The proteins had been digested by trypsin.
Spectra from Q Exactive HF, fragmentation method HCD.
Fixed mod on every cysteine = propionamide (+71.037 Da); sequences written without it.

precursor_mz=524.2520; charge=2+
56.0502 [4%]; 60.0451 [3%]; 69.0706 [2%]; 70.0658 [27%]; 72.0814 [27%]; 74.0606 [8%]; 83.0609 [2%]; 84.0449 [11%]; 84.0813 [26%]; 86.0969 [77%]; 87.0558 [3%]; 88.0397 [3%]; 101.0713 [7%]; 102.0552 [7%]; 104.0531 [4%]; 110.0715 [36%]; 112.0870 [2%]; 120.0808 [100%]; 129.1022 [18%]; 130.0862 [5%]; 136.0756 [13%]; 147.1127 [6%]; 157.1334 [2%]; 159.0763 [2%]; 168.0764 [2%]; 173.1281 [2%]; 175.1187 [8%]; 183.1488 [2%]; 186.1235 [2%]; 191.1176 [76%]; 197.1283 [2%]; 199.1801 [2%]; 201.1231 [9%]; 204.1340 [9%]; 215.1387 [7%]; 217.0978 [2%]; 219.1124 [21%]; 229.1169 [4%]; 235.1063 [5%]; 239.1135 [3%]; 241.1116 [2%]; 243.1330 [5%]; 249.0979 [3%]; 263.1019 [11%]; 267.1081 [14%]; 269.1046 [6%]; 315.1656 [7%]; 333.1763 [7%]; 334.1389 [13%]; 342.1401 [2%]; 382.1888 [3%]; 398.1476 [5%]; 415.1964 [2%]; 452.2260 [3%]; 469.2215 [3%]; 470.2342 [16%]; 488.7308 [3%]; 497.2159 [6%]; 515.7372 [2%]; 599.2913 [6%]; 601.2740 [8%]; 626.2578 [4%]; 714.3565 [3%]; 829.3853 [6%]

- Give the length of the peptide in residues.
  Its length is 9 residues.

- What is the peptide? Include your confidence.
  - AFDLMHEGK (confidence 0.99)

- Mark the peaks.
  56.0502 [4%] unknown; 60.0451 [3%] unknown; 69.0706 [2%] unknown; 70.0658 [27%] unknown; 72.0814 [27%] unknown; 74.0606 [8%] unknown; 83.0609 [2%] unknown; 84.0449 [11%] Imm-E-H2O; 84.0813 [26%] Imm-K-NH3; 86.0969 [77%] Imm-L/I; 87.0558 [3%] unknown; 88.0397 [3%] Imm-D; 101.0713 [7%] unknown; 102.0552 [7%] Imm-E; 104.0531 [4%] Imm-M; 110.0715 [36%] Imm-H; 112.0870 [2%] unknown; 120.0808 [100%] Imm-F; 129.1022 [18%] y1-H2O+; 130.0862 [5%] y1-NH3+; 136.0756 [13%] unknown; 147.1127 [6%] y1+; 157.1334 [2%] unknown; 159.0763 [2%] unknown; 168.0764 [2%] unknown; 173.1281 [2%] unknown; 175.1187 [8%] unknown; 183.1488 [2%] unknown; 186.1235 [2%] y2-H2O+; 191.1176 [76%] a2+; 197.1283 [2%] unknown; 199.1801 [2%] unknown; 201.1231 [9%] internal DL-CO; 204.1340 [9%] y2+; 215.1387 [7%] unknown; 217.0978 [2%] unknown; 219.1124 [21%] b2+; 229.1169 [4%] internal DL; 235.1063 [5%] internal FD-CO; 239.1135 [3%] internal HE-CO; 241.1116 [2%] internal MH-CO; 243.1330 [5%] unknown; 249.0979 [3%] internal HE-H2O; 263.1019 [11%] internal FD; 267.1081 [14%] internal HE; 269.1046 [6%] internal MH; 315.1656 [7%] y3-H2O+; 333.1763 [7%] y3+; 334.1389 [13%] b3+; 342.1401 [2%] unknown; 382.1888 [3%] internal LMH; 398.1476 [5%] internal MHE; 415.1964 [2%] y7++; 452.2260 [3%] y4-H2O+; 469.2215 [3%] unknown; 470.2342 [16%] y4+; 488.7308 [3%] y8++; 497.2159 [6%] internal DLMH; 515.7372 [2%] parent-NH3++; 599.2913 [6%] unknown; 601.2740 [8%] y5+; 626.2578 [4%] unknown; 714.3565 [3%] y6+; 829.3853 [6%] y7+